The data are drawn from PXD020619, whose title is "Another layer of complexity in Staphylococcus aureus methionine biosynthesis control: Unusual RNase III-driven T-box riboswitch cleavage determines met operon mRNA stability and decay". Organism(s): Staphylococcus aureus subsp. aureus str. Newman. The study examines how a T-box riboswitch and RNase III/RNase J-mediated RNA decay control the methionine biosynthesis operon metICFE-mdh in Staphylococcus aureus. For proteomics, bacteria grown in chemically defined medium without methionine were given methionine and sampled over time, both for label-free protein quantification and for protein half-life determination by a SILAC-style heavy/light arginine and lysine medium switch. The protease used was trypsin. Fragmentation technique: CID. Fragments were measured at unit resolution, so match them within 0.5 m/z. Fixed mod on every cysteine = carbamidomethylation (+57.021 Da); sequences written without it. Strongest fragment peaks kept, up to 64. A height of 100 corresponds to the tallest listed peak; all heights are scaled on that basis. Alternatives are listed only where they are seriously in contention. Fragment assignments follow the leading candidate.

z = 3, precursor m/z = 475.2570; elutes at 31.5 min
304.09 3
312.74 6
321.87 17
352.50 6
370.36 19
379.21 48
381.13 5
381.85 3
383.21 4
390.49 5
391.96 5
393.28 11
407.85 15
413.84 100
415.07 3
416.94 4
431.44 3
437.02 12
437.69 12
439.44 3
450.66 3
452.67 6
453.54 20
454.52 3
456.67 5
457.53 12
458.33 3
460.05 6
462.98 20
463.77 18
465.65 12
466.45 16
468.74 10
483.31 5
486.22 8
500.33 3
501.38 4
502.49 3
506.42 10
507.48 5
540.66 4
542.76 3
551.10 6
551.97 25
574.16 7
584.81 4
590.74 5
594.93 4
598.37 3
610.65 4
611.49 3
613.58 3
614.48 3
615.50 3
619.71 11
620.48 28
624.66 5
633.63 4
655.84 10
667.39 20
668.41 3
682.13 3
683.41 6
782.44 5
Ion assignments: 393.28 is y3 +HAR(+10.01) | 506.42 is y4 +L | 321.87 is y5²⁺ +K(+8.01) | 379.21 is y6²⁺ +D | 437.02 is y7²⁺ +D | 551.97 is y9²⁺ +MV | 655.84 is y11²⁺ +AH | 437.69 is y11³⁺ | 667.39 is b6 | 782.44 is b7 +D | 413.84 is y10³⁺ or b11³⁺ | 620.48 is y10²⁺ or b11²⁺ | 668.41 is b6 M+1
Ranking:
1. LAHMVDDK(+8.01)LHAR(+10.01), probability 99%
Mods: a heavy SILAC label on K8 and a heavy SILAC label on R12
Chemical formula: C48[13C]12H100N14[15N]6O17S
Precursor mass error: -2.0 ppm
Share of listed intensity explained: 48%
Backbone bonds with an ion: 7 of 11
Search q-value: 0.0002
Protein match: DNA-directed RNA polymerase subunit beta (rpoB, A6QEJ4)
Protein positions: 1040-1051
Protein's organism: Staphylococcus aureus